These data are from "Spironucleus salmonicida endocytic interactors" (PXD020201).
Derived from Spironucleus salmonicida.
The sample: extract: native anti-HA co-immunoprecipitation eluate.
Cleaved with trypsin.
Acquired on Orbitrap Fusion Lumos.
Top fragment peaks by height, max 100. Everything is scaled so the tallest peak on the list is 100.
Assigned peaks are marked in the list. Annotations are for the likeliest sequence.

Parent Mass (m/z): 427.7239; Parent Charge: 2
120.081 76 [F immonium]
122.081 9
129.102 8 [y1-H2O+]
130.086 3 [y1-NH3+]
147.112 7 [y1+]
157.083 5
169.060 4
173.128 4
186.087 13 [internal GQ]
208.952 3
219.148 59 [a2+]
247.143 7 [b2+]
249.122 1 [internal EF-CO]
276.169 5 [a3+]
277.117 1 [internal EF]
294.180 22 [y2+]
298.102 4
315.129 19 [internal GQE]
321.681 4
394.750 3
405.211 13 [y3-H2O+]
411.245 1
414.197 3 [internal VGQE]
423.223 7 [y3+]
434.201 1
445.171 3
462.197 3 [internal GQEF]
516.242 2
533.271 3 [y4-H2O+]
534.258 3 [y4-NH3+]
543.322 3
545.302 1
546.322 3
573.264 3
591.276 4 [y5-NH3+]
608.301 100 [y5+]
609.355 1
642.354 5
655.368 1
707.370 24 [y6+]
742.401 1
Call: FVGQEFK [0.99]
Mods: none; Molecular formula: C41H59N9O11; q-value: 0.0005